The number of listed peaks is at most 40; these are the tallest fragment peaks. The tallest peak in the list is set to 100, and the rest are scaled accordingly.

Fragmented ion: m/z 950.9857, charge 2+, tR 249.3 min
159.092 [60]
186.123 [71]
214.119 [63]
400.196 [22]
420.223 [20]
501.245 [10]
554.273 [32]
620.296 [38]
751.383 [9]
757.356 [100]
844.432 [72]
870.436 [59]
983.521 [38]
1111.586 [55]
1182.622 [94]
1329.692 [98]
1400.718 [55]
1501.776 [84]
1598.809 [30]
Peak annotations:
y7+: 757.36
y12+: 1329.69
y11+: 1182.62
y14+: 1501.78
y15++: 844.43
a2+: 186.12
b2+: 214.12
Imm-W: 159.09
y8+: 870.44
y10+: 1111.59
y13+: 1400.72
y6+: 620.30
y9+: 983.52
b5-H2O+: 554.27
b3+: 400.20
y4+: 420.22
b4+: 501.25
y14++: 751.38
Sequences that fit:
1. NVWTAFAQLIHAESASR | high
Modified residues: none
Matched intensity: 97%
Backbone bonds with an ion: 11 of 16
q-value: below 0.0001
Protein match: Glycosyl transferase, group 2 family protein (PP_1792, Q88LY4)
Organism: Pseudomonas putida
Neutral mass: 1899.957 Da

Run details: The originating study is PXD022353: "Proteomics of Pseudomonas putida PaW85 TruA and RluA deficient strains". The material is from Pseudomonas putida KT2440. Protein digestion was performed with trypsin. Instrument used: LTQ Orbitrap XL.